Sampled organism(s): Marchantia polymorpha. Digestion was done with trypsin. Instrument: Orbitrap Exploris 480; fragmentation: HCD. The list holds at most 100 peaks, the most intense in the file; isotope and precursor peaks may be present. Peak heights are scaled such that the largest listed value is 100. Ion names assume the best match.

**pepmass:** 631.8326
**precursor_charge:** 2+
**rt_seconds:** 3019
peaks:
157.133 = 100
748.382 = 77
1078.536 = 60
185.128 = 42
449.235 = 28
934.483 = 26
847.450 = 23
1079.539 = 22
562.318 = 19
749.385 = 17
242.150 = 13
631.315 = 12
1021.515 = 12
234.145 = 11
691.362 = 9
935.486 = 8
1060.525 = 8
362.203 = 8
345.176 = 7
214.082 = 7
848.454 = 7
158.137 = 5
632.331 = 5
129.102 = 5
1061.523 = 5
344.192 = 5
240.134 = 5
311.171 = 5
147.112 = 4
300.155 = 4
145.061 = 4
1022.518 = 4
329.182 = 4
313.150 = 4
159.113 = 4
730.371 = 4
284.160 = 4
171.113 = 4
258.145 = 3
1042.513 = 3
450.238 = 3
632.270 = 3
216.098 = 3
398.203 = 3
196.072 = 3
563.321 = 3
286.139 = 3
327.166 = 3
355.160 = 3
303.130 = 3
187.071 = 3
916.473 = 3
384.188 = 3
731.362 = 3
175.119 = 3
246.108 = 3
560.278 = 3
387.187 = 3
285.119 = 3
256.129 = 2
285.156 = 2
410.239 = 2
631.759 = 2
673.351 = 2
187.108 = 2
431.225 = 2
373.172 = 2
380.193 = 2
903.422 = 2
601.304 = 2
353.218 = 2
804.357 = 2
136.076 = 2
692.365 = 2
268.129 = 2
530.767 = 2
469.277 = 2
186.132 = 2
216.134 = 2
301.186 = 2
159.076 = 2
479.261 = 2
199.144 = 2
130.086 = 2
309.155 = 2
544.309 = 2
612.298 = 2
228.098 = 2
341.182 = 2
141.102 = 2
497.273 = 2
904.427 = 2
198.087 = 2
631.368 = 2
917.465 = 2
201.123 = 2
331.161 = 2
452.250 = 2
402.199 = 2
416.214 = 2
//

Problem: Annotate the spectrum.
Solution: 147.112 is y1+; 234.145 is y2+; 362.203 is y3+; 449.235 is y4+; 562.318 is y5+; 691.362 is y6+; 748.382 is y7+; 847.450 is y8+; 934.483 is y9+; 1021.515 is y10+; 1078.536 is y11+; 185.128 is b2+; 242.150 is b3+; 329.182 is b4+; 416.214 is b5+; 129.102 is y1-H2O+; 130.086 is y1-NH3+; 216.134 is y2-H2O+; 344.192 is y3-H2O+; 345.176 is y3-NH3+; 431.225 is y4-H2O+; 544.309 is y5-H2O+; 673.351 is y6-H2O+; 730.371 is y7-H2O+; 731.362 is y7-NH3+; 916.473 is y9-H2O+; 917.465 is y9-NH3+; 1060.525 is y11-H2O+; 530.767 is y11-H2O++; 311.171 is b4-H2O+; 398.203 is b5-H2O+; 497.273 is b6-H2O+; 157.133 is a2+; 301.186 is a4+; 145.061 is int GS; 159.076 is int GE-CO; 159.113 is int SV-CO; 171.113 is int LG; 187.071 is int GE; 187.108 is int SV; 198.087 is int SQ-H2O; 201.123 is int LS; 216.098 is int SQ; 240.134 is int LGS-H2O; 258.145 is int LGS; 268.129 is int VGE-H2O; 285.119 is int SQS-H2O; 286.139 is int VGE; 300.155 is int GEL; 303.130 is int SQS; 331.161 is int GSSV; 373.172 is int SVGE; 387.187 is int GELS; 158.137 is a2+ 13C; 186.132 is b2+ 13C; 450.238 is y4+ 13C; 563.321 is y5+ 13C; 692.365 is y6+ 13C; 749.385 is y7+ 13C; 848.454 is y8+ 13C; 935.486 is y9+ 13C; 1022.518 is y10+ 13C; 1061.523 is y11-H2O+ 13C; 1079.539 is y11+ 13C

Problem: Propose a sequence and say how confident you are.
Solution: ALGSSVGELSQSK
Reliability: 99%

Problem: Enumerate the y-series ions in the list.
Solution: y1, y2, y3, y4, y5, y6, y7, y8, y9, y10 and y11.

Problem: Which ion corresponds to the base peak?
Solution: m/z 157.133 is a2+: the first 2 residues (AL), charge 1+, minus CO.